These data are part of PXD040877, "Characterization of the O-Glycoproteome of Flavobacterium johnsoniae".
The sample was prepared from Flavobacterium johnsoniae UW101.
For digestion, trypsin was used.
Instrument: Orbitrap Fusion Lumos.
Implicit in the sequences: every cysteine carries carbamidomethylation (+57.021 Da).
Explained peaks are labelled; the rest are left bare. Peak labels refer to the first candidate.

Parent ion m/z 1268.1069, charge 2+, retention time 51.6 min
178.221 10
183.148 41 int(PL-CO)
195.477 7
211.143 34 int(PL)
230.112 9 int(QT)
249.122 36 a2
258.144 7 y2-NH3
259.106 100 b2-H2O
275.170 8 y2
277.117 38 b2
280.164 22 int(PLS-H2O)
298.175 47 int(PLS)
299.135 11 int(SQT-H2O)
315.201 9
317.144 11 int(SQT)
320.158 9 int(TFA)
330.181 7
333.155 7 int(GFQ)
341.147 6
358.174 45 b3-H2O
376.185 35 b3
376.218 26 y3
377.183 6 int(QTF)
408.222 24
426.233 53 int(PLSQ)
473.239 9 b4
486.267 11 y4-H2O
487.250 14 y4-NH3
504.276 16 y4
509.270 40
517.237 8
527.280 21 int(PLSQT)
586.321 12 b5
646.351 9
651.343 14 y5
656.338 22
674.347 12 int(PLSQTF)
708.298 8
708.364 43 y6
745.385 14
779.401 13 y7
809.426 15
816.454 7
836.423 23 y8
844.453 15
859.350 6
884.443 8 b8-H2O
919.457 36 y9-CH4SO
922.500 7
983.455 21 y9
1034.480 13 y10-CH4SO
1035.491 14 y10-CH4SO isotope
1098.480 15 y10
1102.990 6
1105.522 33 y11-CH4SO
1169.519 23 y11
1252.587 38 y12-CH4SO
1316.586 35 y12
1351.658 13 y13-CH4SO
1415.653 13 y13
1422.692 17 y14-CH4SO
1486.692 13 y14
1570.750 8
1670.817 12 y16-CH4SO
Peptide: [+26.0157]-YSVPLSQTFAVFADM[+15.9949]GAGFQTQK
ID confidence: strong, 90%
Mods: an acetaldehyde adduct on the N-terminus and oxidation on M15; Matched intensity: 82%; Protein: Outer membrane protein beta-barrel domain-containing protein (Fjoh_1517, A5FJR6); Order not fixed by the main ion series: Y1-S2, S6-F9, Q22-K23